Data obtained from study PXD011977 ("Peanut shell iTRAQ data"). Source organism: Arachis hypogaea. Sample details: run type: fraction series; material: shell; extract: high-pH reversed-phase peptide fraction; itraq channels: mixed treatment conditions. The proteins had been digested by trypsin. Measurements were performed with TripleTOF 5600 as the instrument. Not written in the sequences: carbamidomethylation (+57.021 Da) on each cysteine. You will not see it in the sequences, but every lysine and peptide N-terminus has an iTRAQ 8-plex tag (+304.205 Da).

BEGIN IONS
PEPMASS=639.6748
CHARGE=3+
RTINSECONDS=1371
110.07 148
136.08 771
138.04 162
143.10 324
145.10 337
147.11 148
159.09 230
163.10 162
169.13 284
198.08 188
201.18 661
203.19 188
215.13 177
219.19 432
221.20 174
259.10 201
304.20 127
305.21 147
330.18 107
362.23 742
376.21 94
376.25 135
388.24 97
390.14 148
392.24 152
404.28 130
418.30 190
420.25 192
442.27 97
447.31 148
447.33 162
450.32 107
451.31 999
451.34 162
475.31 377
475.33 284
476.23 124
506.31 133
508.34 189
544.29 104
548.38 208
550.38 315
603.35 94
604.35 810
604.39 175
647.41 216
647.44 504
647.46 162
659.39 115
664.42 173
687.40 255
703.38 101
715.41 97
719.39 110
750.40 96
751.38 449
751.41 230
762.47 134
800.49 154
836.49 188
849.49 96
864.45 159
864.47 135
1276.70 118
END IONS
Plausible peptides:
1. GIEM(ox)LYQDPVK (confidence 99%)
Chemical formula: C72[13C]14H141N19[15N]2O25S | Theoretical neutral mass: 1916.0539 Da | Precursor mass error: -26.7 ppm | Explained intensity: 38% | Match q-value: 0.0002 | Precursor neutral mass: 1916.003 Da | Stretches of unproven order: Y6-Q7
Peak labels:
mz,ion
136.08,imm. Y
305.21,tag ion
362.23,b1
447.33,a2
451.31,y1
475.33,b2
550.38,y2
604.35,b3
647.44,y3
687.40,b4-CH4SO
751.38,b4
762.47,y4
864.47,b5